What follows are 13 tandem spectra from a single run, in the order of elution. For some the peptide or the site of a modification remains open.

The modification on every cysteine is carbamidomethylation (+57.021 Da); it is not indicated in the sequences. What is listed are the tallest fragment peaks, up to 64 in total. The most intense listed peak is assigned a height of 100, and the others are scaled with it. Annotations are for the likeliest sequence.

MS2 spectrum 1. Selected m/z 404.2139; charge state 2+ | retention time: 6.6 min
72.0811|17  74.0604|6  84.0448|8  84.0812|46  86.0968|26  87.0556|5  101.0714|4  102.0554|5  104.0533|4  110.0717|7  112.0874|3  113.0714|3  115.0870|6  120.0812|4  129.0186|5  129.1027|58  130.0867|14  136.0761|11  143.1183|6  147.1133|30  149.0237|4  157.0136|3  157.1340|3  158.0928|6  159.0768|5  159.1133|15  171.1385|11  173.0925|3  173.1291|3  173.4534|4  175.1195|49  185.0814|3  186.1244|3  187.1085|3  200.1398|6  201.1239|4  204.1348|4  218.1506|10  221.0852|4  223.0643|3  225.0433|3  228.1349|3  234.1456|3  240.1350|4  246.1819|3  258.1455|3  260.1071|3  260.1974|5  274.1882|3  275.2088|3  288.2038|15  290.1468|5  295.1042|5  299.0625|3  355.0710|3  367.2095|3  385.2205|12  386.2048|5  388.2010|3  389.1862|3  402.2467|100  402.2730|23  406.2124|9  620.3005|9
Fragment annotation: -
Best match: no peptide assigned

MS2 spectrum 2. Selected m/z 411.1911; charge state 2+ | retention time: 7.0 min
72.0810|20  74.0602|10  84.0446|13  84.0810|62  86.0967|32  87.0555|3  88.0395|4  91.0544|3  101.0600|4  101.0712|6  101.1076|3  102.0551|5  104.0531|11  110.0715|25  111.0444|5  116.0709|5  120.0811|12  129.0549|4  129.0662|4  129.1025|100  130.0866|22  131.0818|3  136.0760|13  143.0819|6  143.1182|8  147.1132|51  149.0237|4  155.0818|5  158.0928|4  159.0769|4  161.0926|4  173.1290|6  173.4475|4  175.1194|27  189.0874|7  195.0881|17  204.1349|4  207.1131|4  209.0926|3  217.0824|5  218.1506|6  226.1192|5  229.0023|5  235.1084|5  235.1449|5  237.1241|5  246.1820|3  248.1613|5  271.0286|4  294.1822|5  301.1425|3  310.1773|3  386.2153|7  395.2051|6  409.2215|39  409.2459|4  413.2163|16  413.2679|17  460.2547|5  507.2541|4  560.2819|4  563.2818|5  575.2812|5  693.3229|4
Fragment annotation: -
Best match: unidentified

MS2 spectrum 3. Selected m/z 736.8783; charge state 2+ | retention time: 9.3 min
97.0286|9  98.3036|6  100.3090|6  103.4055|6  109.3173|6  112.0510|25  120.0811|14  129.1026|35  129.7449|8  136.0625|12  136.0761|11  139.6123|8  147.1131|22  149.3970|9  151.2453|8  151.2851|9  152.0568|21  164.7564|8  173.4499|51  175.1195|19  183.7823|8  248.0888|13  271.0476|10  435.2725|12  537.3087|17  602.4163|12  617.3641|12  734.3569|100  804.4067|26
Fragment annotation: -
Best match: not identified

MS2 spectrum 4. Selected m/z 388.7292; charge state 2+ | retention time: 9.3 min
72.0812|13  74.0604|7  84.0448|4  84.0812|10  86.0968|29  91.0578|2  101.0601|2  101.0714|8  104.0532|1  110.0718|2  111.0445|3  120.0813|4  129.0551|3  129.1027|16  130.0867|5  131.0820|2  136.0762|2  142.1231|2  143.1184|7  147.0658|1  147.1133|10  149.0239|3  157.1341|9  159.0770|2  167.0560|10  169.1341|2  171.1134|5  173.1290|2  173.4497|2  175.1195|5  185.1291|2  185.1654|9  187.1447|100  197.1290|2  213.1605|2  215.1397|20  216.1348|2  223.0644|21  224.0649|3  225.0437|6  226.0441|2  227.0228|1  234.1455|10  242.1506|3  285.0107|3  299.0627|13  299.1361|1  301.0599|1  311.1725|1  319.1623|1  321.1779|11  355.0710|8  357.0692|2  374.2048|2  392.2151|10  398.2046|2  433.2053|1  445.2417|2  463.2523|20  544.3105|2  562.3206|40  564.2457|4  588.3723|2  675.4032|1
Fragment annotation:
m/z 72.0812: V immonium
m/z 74.0604: a1
m/z 84.0812: K-NH3 immonium
m/z 86.0968: L/I immonium
m/z 129.1027: y1-H2O
m/z 130.0867: y1-NH3
m/z 131.0820: int(AS-CO)
m/z 143.1184: int(VA-CO)
m/z 147.1133: y1
m/z 159.0770: int(AS)
m/z 171.1134: int(VA)
m/z 185.1654: int(LV-CO)
m/z 187.1447: a2
m/z 197.1290: b2-H2O
m/z 213.1605: int(LV)
m/z 215.1397: b2
m/z 216.1348: y2-H2O
m/z 234.1455: y2
m/z 242.1506: int(VAA)
m/z 321.1779: y3
m/z 374.2048: y4-H2O
m/z 392.2151: y4
m/z 445.2417: y5-H2O
m/z 463.2523: y5
m/z 544.3105: y6-H2O
m/z 562.3206: y6
m/z 675.4032: y7
Best match: TLVAASSK
Est. probability: 0.99
Share of listed intensity explained: 71%
Bond coverage: 7 of 7

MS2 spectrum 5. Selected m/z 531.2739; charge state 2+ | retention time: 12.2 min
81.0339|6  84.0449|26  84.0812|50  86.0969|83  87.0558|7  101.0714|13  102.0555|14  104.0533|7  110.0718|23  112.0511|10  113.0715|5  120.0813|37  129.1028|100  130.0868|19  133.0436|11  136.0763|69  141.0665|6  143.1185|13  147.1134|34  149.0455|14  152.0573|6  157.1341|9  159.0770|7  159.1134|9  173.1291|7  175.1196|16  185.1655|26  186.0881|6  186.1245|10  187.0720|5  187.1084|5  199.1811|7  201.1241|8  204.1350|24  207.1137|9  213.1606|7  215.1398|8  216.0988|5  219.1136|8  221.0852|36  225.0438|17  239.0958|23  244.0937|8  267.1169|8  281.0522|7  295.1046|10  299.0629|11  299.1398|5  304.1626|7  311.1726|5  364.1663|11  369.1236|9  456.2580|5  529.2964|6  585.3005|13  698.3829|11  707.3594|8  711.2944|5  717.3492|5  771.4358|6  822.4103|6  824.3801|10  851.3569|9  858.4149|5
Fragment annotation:
m/z 84.0449: E-H2O immonium
m/z 84.0812: K-NH3 immonium
m/z 86.0969: L/I immonium
m/z 102.0555: E immonium
m/z 129.1028: y1-H2O
m/z 130.0868: y1-NH3
m/z 133.0436: C(cam) immonium
m/z 147.1134: y1
m/z 186.1245: y2-H2O
m/z 187.1084: y2-NH3
m/z 204.1350: y2
m/z 364.1663: y3
m/z 456.2580: b4
m/z 585.3005: b5
m/z 698.3829: b6
m/z 858.4149: b7
Best match: ARLDEICGK
Est. probability: 0.85
Share of listed intensity explained: 43%
Bond coverage: 5 of 8

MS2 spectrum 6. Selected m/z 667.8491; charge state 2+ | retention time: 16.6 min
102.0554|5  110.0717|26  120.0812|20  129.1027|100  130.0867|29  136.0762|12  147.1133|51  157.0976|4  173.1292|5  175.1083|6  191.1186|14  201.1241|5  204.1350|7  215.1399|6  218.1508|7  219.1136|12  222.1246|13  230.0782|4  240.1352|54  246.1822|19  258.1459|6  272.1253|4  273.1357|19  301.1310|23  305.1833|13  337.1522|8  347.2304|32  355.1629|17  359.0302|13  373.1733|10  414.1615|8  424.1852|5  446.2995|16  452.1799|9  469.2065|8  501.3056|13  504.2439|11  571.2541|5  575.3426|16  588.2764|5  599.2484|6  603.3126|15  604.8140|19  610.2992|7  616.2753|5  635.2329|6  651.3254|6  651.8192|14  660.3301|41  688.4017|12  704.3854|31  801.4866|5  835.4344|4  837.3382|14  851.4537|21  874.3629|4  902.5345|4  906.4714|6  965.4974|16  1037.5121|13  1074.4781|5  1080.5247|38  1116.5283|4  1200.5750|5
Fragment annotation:
m/z 129.1027: y1-H2O
m/z 130.0867: y1-NH3
m/z 147.1133: y1
m/z 201.1241: y2-NH3
m/z 218.1508: y2
m/z 688.4017: y6
m/z 801.4866: y7
m/z 902.5345: y8
Best match: SSGGGSTITQQLAK
Est. probability: 0.90
Share of listed intensity explained: 23%
Bond coverage: 5 of 13

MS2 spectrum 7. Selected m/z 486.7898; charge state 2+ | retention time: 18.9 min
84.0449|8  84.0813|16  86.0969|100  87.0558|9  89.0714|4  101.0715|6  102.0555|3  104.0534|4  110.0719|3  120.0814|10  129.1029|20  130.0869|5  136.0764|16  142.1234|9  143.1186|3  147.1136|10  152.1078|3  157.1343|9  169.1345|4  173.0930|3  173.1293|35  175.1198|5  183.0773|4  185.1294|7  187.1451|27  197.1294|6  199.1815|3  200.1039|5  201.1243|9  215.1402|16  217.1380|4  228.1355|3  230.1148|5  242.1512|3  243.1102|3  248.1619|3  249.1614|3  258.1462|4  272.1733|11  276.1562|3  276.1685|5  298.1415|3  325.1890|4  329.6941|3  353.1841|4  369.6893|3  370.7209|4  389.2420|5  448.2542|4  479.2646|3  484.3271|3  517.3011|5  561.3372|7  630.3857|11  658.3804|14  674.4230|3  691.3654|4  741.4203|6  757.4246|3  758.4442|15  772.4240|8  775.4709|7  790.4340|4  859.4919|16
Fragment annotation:
m/z 84.0449: E-H2O immonium
m/z 84.0813: K-NH3 immonium
m/z 86.0969: L/I immonium
m/z 101.0715: Q immonium
m/z 102.0555: E immonium
m/z 129.1029: y1-H2O
m/z 130.0869: y1-NH3
m/z 147.1136: y1
m/z 187.1451: a2
m/z 197.1294: b2-H2O
m/z 215.1402: b2
m/z 230.1148: int(TQ)
m/z 242.1512: int(QL)
m/z 258.1462: y2-H2O
m/z 276.1562: y2
m/z 325.1890: b3-H2O
m/z 370.7209: y6-H2O^2
m/z 389.2420: y3
m/z 517.3011: y4
m/z 630.3857: y5
m/z 741.4203: y6-NH3
m/z 758.4442: y6
m/z 859.4919: y7
Best match: ITQLQIEK
Est. probability: 0.99
Share of listed intensity explained: 55%
Bond coverage: 7 of 7

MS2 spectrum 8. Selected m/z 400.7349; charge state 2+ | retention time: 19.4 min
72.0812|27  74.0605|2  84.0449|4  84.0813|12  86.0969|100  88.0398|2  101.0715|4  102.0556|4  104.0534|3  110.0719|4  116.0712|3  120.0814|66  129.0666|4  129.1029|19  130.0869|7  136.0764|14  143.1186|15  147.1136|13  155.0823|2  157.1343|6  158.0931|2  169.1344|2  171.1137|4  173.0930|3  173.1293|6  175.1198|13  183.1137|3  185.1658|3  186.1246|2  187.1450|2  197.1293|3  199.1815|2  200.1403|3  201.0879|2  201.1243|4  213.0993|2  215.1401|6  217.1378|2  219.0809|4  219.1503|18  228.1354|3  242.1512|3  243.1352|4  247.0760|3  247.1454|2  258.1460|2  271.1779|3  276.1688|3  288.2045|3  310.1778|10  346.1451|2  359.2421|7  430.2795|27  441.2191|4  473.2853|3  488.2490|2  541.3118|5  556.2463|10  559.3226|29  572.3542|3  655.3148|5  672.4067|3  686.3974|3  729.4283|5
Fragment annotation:
m/z 84.0449: E-H2O immonium
m/z 86.0969: L/I immonium
m/z 101.0715: a2
m/z 102.0556: E immonium
m/z 129.0666: b2
m/z 158.0931: y1-NH3
m/z 175.1198: y1
m/z 242.1512: b3
m/z 271.1779: y2-NH3
m/z 288.2045: y2
m/z 359.2421: y3
m/z 430.2795: y4
m/z 541.3118: y5-H2O
m/z 559.3226: y5
m/z 672.4067: y6
m/z 729.4283: y7
Best match: AGLEAALR
Est. probability: 0.98
Share of listed intensity explained: 40%
Bond coverage: 7 of 7

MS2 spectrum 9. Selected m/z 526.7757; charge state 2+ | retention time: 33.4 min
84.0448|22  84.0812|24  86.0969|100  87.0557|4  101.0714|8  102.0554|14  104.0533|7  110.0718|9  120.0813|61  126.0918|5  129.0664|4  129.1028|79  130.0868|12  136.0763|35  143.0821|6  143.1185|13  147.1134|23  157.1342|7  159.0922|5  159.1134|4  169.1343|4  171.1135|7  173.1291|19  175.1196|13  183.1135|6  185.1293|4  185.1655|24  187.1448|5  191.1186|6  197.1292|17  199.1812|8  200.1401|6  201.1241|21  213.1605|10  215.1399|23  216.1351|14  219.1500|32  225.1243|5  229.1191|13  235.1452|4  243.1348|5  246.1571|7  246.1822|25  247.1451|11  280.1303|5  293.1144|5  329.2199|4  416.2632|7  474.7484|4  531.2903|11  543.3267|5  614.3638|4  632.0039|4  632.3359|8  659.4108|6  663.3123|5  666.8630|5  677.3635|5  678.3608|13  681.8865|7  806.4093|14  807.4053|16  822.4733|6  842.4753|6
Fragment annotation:
m/z 84.0448: E-H2O immonium
m/z 84.0812: K-NH3 immonium
m/z 86.0969: L/I immonium
m/z 102.0554: E immonium
m/z 120.0813: F immonium
m/z 129.1028: y1-H2O
m/z 130.0868: y1-NH3
m/z 147.1134: y1
m/z 216.1351: y2-H2O
m/z 219.1500: a2
m/z 247.1451: b2
m/z 329.2199: y3-H2O
m/z 677.3635: y6
m/z 806.4093: y7
Best match: FVELCGISK
Est. probability: 0.45

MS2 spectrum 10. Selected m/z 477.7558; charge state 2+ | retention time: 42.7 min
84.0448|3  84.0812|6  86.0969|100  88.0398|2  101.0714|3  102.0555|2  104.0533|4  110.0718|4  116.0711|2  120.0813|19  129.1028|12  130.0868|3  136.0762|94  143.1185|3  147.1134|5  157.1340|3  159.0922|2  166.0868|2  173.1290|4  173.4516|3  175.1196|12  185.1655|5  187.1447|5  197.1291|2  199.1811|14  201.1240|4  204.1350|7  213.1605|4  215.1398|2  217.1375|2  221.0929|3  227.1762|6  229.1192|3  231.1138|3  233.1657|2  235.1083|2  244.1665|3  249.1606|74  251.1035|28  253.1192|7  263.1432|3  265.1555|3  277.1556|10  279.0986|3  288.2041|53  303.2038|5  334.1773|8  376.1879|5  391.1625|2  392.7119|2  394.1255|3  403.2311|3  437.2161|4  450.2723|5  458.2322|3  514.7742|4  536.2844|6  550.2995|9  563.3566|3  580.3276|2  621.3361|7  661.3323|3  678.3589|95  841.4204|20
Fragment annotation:
m/z 86.0969: L/I immonium
m/z 88.0398: D immonium
m/z 120.0813: F immonium
m/z 136.0762: Y immonium
m/z 175.1196: y1
m/z 201.1240: int(DL-CO)
m/z 221.0929: int(YG)
m/z 229.1192: int(DL)
m/z 249.1606: a2
m/z 277.1556: b2
m/z 288.2041: y2
m/z 334.1773: b3
m/z 376.1879: int(FDL)
m/z 391.1625: int(GAFD)
m/z 403.2311: y3
m/z 550.2995: y4
m/z 621.3361: y5
m/z 661.3323: y6-NH3
m/z 678.3589: y6
m/z 841.4204: y7
Best match: LYGAFDLR
Est. probability: 0.98
Share of listed intensity explained: 72%
Bond coverage: 7 of 7

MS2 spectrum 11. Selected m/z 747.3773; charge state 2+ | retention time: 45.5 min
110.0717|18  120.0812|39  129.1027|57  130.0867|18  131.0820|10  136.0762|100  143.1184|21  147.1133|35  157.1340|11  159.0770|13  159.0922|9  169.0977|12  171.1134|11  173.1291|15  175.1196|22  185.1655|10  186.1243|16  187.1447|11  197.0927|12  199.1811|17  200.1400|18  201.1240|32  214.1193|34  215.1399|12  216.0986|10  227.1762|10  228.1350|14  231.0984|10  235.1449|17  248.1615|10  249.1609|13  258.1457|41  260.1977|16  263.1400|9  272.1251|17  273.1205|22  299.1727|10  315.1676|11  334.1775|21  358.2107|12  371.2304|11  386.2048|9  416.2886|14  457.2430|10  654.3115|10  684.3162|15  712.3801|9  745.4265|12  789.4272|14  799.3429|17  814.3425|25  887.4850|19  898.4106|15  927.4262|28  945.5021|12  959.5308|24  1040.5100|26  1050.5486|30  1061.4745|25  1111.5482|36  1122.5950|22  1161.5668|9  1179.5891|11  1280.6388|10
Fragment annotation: -
Best match: no confident match
Seems to contain ions of: IGYVYVDSGAMYR, charge 2, m/z 747.36; its peaks: b2 171.1134, y1 175.1196, b3 334.1775, y6 684.3162, y7 799.3429, y8 898.4106, y9 1061.4745

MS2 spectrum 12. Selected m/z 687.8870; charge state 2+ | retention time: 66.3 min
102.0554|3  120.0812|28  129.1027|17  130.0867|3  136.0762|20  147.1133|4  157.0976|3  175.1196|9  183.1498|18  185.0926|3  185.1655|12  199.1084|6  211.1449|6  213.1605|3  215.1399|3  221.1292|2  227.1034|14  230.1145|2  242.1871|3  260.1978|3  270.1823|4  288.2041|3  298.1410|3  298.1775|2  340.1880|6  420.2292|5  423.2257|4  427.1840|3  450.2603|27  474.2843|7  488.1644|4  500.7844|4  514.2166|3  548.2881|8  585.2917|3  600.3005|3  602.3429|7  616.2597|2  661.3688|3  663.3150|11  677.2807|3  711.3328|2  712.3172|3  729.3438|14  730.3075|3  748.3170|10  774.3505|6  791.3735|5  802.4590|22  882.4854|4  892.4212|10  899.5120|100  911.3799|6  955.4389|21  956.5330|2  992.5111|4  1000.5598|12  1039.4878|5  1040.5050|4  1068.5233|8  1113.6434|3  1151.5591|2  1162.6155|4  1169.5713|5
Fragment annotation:
m/z 129.1027: y1-H2O
m/z 130.0867: y1-NH3
m/z 147.1133: y1
m/z 185.1655: a2
m/z 213.1605: b2
m/z 242.1871: a3
m/z 270.1823: b3
m/z 882.4854: b9-H2O
m/z 992.5111: y10
m/z 1162.6155: y12
Best match: VIGLDMASIVAGTK
Est. probability: 0.50

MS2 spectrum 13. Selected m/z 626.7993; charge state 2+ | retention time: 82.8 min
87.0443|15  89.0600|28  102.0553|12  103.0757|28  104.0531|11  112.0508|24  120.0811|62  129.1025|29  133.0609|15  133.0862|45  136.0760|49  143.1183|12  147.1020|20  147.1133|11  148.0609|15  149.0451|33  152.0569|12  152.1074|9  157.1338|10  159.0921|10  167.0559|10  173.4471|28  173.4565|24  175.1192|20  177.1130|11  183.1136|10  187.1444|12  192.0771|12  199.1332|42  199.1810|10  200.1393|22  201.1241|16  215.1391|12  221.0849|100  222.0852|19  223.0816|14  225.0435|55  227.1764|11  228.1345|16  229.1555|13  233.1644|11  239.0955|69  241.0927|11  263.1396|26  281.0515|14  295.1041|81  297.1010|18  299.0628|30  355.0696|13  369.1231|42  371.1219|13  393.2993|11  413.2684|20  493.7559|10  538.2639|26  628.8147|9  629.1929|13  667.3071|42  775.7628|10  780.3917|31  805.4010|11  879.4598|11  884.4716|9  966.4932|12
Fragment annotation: -
Best match: none found

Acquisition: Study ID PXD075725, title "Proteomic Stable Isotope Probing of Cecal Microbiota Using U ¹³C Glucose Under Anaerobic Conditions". Experimental condition: organism: mouse cecal microbiota; treatment: 100% U-13C glucose labelling; medium: deoxygenated M9 medium with 0.3 g/L sodium thioglycolate; setting: anaerobic incubation. Proteins were cut into peptides with trypsin. The instrument in this experiment was Orbitrap Fusion Lumos; ions were fragmented by HCD.